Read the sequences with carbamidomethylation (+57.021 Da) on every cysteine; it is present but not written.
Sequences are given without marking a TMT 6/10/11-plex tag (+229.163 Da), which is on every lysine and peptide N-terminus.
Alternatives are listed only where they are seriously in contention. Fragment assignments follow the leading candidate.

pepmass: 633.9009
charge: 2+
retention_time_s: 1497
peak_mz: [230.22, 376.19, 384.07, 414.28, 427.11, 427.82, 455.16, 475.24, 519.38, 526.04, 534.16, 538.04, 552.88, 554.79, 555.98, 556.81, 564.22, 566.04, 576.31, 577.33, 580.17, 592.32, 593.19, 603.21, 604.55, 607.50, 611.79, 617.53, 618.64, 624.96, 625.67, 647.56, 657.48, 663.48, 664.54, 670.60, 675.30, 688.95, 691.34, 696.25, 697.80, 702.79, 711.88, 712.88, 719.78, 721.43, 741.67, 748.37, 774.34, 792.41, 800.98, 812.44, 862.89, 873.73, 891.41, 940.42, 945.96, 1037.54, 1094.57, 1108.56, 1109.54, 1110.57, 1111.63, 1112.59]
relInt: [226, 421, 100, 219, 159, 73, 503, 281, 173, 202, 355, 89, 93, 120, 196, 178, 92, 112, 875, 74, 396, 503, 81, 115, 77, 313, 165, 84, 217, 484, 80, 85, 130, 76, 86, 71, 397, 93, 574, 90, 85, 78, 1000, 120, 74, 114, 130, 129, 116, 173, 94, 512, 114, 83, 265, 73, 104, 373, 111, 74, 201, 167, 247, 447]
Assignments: 376.19 y1, 384.07 b2, 455.16 b3, 475.24 y2, 576.31 y3, 577.33 y3 13C, 592.32 b4, 593.19 b4 13C, 624.96 parent-H2O(2+), 663.48 a5, 675.30 y4, 691.34 b5, 774.34 b6-H2O, 792.41 b6, 812.44 y5, 891.41 b7, 940.42 y7
Sequences that fit:
1. PGAHVTVK - 0.99
Modified residues: only the fixed ones
Chemical formula: C52[13C]8H101N13[15N]2O14
Error: +0.9 ppm
Intensity explained: 41%
Bonds covered: 7 of 7
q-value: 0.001
Species: Homo sapiens
Order taken from the database: none

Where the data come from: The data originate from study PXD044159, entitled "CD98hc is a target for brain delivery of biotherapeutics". Species sampled: Homo sapiens. Digestion: trypsin. Fragmentation was carried out by CID, with Orbitrap Fusion as the instrument. MS2 resolution: low (0.5 m/z tolerance).